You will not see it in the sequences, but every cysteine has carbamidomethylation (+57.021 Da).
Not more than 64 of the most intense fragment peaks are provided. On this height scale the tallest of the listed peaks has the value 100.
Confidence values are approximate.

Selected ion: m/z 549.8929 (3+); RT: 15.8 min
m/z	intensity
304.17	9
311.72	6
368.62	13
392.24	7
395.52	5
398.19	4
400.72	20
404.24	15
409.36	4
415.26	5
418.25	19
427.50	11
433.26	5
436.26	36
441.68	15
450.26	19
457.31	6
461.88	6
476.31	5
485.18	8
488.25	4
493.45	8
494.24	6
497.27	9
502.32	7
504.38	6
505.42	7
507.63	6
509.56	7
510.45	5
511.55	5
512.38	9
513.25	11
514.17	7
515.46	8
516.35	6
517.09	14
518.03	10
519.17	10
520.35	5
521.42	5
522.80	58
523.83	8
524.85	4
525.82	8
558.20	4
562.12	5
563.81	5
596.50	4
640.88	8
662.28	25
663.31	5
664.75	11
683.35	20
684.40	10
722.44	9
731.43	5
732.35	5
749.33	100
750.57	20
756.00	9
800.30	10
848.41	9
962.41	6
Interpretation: M(+15.99)GDTHQNVSDNEER 0.99
Monoisotopic mass: 1646.6591 Da; Backbone bonds with an ion: 9 of 13; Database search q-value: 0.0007; Protein match: E3 ubiquitin-protein ligase TRIM21 (Trim21, Q3U7K7); Neutral mass: 1646.657 Da
Peak labels: 304.17 y2, 400.72 b7^2+, 433.26 y3, 450.26 b8^2+, 558.20 b5, 662.28 y5, 663.31 y5 isotope, 664.75 y11^2+, 722.44 y12^2+, 749.33 y6, 800.30 b7, 848.41 y7, 962.41 y8

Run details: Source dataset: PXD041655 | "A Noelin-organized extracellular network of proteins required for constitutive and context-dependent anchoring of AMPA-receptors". Organisms in this study: Mus musculus and Rattus norvegicus. Sample conditions: method: Orbitrap Elite, nanoLC-MS/MS, CID top-10, positive; genotype: Noelin-1 knockout; treatment: affinity purification with anti-Noelin-1 antibody (commercial). Digestion: trypsin. Ion dissociation was performed by CID. MS2 resolution: low (0.5 m/z tolerance).